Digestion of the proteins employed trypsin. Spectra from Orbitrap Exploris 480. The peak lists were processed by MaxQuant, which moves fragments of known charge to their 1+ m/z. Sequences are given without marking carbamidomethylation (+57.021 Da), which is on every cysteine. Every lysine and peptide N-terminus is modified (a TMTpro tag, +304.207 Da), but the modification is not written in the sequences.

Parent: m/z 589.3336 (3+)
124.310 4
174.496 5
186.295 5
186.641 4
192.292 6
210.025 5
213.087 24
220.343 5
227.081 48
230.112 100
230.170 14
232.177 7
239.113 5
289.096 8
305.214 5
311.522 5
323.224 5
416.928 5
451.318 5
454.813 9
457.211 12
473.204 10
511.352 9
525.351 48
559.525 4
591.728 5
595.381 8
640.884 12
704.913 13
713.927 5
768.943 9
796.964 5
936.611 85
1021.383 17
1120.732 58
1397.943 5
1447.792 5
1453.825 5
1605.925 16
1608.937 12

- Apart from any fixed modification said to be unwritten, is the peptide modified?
  Negative.

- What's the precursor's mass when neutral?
  The neutral mass is 1764.979 Da, from (m/z − 1.00728) × 3.

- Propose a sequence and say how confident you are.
  #1 KAQIACQQPN (high)

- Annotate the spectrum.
  230.112: y2
936.611: b3
525.351: b4 2+
1120.732: b5
640.884: b6 2+
704.913: b7 2+
768.943: b8 2+
213.087: y2-NH3
289.096: internal CQ
305.214: intact tag

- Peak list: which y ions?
  y2.

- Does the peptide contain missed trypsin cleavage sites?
  1 skipped, after K1.

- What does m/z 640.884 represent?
  The m/z 640.884 peak is b6 2+, meaning the first 6 residues (KAQIAC), charge 2+.